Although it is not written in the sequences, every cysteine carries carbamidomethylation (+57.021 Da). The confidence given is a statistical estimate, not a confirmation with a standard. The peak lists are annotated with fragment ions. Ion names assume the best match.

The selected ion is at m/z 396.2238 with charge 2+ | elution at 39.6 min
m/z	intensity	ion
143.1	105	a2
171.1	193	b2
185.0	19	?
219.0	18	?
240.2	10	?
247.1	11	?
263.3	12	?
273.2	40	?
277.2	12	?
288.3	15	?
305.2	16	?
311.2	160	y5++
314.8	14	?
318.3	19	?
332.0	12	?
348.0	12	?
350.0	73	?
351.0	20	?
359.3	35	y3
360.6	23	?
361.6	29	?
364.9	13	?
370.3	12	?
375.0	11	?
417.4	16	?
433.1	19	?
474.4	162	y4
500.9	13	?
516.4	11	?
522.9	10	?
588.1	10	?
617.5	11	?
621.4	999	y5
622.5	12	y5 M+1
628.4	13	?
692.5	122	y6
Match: VAFS[Formyl]ALR (prob. 90%)
Modifications: formylation on S4; Theoretical neutral mass: 790.4337 Da; Precursor mass error: -0.9 ppm; Matched intensity: 78%; Measured neutral mass: 790.433 Da

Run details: Affinity purification with several anti-TRPM7 antibodies and label-free quantitative MS identified proteins that co-purify with native TRPM7 channels from rodent brain and HEK293 cells. Target-unrelated control antibodies and TRPM7 knockout cells served as negative controls. The protease used was trypsin. The mass spectrometer used for acquisition was LTQ Orbitrap Elite. Fragment m/z values are accurate only to about 0.5.